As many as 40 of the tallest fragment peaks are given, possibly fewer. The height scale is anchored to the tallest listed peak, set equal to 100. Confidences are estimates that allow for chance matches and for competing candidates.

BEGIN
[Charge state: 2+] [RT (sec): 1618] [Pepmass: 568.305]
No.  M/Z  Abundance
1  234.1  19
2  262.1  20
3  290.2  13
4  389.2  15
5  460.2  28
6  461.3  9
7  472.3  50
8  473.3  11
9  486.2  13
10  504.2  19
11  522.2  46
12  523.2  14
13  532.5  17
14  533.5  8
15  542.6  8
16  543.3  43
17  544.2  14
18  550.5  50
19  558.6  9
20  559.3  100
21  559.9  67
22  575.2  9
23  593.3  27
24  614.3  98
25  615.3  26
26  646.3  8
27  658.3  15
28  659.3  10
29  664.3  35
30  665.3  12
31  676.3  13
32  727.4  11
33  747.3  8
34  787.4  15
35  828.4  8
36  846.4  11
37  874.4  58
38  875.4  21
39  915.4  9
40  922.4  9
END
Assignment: GYSTLAAPDLK (prob. 99%)
PTMs: none
Elemental formula: C51H82N12O17
Theoretical neutral mass: 1134.5921 Da
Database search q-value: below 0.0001
Measured neutral mass: 1134.595 Da
What each peak is: 290.2 b3-H2O+, 472.3 y4+, 473.3 y4+ isotope, 504.2 b5-H2O+, 522.2 b5+, 523.2 b5+ isotope, 543.3 y5+, 544.2 y5+ isotope, 559.3 precursor-H2O++, 575.2 b6-H2O+, 593.3 b6+, 614.3 y6+, 615.3 y6+ isotope, 646.3 b7-H2O+, 664.3 b7+, 665.3 b7+ isotope, 727.4 y7+, 828.4 y8+, 915.4 y9+

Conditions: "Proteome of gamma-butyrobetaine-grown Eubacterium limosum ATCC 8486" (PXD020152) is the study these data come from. The analysed material came from Eubacterium limosum. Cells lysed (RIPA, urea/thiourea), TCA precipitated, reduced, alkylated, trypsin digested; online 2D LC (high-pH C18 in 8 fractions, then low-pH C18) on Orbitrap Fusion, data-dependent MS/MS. Sample conditions: strain: ATCC 8486; genome: CP019962.1; material: cells; treatment: gamma-butyrobetaine as growth substrate; dose: 50 mM; medium: defined anaerobic low salt medium. The digest was prepared with trypsin. The instrument used was Orbitrap Fusion. Expect fragment mass errors of up to 0.5 m/z.